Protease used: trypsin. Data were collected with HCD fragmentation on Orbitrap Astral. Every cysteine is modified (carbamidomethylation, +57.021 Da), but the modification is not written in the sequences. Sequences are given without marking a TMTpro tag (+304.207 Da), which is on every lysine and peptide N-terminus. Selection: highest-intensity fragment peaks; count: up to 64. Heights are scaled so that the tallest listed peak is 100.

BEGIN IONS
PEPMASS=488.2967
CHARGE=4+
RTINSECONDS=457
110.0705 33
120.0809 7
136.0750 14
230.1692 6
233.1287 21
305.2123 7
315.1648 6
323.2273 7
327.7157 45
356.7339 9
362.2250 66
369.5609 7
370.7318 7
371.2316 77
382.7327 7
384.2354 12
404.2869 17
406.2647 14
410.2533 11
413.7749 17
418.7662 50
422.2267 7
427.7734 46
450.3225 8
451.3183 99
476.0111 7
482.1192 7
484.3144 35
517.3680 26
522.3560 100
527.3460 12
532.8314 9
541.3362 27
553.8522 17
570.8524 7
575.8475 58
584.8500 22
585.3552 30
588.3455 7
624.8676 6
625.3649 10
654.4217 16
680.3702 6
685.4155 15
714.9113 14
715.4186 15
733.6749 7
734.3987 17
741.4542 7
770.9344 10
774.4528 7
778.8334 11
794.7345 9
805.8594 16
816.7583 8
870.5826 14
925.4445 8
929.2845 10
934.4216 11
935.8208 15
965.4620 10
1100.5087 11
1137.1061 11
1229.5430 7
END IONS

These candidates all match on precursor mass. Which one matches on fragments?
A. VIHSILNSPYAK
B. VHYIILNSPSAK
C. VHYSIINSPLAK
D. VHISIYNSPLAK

A

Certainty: very high
Peak assignments:
  522.3560 y_2
  451.3183 y_1
  371.2316 b_4^2+
  362.2250 b_4-H2O^2+
  575.8475 b_8-H2O^2+
  418.7662 b_5-H2O^2+
  427.7734 b_5^2+
  327.7157 b_3^2+
  484.3144 b_6^2+
  110.0705 imm H
  585.3552 b_8^2+ isotope
  541.3362 b_7^2+
  517.3680 b_2
  584.8500 b_8^2+
  404.2869 b_1
  654.4217 b_3
  685.4155 y_3
  715.4186 b_10^2+ isotope
  714.9113 b_10^2+
  136.0750 imm Y
  625.3649 b_9-NH3^2+ isotope
  305.2123 tag ion
  741.4542 b_4
  624.8676 b_9-NH3^2+
  315.1648 internal LNS